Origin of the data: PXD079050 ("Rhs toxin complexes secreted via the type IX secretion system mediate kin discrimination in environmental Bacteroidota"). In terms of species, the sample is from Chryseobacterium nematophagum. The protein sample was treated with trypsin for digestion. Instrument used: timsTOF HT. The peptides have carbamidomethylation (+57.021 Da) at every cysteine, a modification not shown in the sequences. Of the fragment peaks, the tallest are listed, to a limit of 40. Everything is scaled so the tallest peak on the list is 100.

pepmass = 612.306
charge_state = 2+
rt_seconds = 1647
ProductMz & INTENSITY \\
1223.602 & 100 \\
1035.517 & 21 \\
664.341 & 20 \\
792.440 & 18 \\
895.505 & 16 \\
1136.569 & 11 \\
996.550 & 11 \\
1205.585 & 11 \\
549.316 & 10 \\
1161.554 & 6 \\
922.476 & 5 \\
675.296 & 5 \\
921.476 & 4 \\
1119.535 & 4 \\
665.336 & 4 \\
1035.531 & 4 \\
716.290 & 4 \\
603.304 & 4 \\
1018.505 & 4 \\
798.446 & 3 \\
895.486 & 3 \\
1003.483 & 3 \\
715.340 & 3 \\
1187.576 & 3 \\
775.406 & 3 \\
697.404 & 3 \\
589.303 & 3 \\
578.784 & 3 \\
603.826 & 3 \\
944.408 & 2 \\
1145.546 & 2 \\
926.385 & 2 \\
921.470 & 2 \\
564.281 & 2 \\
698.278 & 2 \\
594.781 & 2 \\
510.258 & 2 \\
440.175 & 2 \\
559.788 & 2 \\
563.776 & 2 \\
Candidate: STNEKDFNIR
Conf.: very strong, 99%
Modified residues: none
Monoisotopic mass: 1222.5942 Da
Bond coverage: 6 of 9
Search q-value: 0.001
Measured neutral mass: 1222.597 Da
Order not fixed by the main ion series: F7-R10
Peak identities: y4+ 549.316; y5+ +D 664.341; y6+ +K 792.440; y7+ +E 921.476; y8+ +N 1035.517; y9+ +T 1136.569; b6+ 675.296; y6-NH3+ 775.406; y8-NH3+ 1018.505; y9-NH3+ 1119.535; y9-H2O++ 559.788; prec-H2O++ 603.304; prec+ 1223.602; y7+ isotope 922.476